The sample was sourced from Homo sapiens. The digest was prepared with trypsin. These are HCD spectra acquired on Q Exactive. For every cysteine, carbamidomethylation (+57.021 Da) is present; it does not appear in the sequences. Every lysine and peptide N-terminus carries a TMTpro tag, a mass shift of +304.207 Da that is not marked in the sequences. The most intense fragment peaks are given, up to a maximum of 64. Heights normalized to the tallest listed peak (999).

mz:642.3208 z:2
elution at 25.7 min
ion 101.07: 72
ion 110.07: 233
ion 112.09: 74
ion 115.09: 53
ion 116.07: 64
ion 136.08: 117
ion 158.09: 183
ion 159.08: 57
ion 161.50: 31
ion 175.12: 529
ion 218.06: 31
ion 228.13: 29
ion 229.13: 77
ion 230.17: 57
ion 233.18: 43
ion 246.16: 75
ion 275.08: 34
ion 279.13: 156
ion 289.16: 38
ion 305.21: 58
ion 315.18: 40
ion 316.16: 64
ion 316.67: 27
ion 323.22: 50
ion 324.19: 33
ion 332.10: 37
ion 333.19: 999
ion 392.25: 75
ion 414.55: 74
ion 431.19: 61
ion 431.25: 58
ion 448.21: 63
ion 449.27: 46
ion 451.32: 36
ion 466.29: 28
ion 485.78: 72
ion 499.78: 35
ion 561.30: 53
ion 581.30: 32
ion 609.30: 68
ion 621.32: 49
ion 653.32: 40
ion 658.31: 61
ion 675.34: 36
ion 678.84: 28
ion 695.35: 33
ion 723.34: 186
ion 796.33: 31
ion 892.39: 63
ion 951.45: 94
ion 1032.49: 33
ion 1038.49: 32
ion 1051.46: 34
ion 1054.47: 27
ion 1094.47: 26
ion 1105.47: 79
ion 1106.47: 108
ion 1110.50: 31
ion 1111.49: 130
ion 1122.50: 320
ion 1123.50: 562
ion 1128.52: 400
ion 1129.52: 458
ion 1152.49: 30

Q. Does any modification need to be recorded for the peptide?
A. No, none.

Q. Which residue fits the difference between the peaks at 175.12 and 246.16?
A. Between the peaks lies a gap of 71.04, matching alanine (A), for which the residue mass is 71.04.

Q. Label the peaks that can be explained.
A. y(1) +R (175.12), y(2) +A (246.16), y(3) +S (333.19), y(4) +D (448.21), y(5) +L (561.30), y(6) +N (675.34), y(8) +GC (892.39), b(1) +S (392.25), b(2) +G (449.27), b(3) +C (609.30), b(4) +N (723.34), b(6) +LD (951.45), b(7) +S (1038.49), y(1)-NH3 (158.09), y(2)-NH3 (229.13), y(3)-H2O (315.18), y(3)-NH3 (316.16), y(4)-NH3 (431.19), y(6)-NH3 (658.31), a(3) (581.30), a(4) (695.35), internal-SA (159.08), internal-GC (218.06), internal-NL (228.13), internal-CN (275.08), internal-GCN (332.10), imm(R-NH3) (112.09), intact tag (305.21)

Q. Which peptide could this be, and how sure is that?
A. SGCNLDSAR (prob. 0.99)